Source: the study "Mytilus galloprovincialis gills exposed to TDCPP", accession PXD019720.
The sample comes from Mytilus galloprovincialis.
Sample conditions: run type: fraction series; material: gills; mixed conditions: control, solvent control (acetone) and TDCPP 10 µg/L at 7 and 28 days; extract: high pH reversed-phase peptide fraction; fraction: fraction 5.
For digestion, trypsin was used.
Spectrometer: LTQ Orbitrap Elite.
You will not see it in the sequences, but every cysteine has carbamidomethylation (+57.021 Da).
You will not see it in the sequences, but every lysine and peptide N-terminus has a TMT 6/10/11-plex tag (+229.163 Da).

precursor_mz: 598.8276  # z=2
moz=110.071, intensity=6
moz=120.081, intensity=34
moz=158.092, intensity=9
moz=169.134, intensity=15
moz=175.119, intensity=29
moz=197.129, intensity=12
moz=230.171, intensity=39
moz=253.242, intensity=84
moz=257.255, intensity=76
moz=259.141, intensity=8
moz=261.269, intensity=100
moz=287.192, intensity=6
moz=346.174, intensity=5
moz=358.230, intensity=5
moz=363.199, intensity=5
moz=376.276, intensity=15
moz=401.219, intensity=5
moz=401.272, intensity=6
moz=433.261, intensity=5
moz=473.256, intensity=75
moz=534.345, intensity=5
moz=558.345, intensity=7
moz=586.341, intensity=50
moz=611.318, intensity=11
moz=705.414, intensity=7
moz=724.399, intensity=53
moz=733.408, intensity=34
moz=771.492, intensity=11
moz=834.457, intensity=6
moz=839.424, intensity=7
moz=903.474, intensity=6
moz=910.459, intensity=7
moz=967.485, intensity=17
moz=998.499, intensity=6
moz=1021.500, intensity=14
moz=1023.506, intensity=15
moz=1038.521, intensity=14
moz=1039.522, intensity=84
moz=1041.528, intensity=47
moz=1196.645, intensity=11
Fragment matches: 175.119 [y1], 363.199 [y3], 611.318 [y5], 724.399 [y6], 839.424 [y7], 910.459 [y8], 287.192 [b1], 358.230 [b2], 473.256 [b3], 586.341 [b4], 733.408 [b5], 834.457 [b6], 158.092 [y1-NH3], 259.141 [y2-NH3], 346.174 [y3-NH3], 903.474 [b7-H2O], 558.345 [a4], 705.414 [a5], 1196.645 [parent], 120.081 [imm F], 230.171 [tag ion]
Putative IDs:
1. GADIFTSTR [99%]
Modified residues: only the fixed ones
Molecular formula: C49[13C]4H86N13[15N]O17
Precursor error: +0.5 ppm
Share of listed intensity explained: 43%
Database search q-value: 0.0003
Protein match: Uncharacterized protein (MGAL_10B005399, A0A8B6FD06)
Position in protein: 90-98
Observed mass: 1195.641 Da
Residues the ladder does not order: S7-T8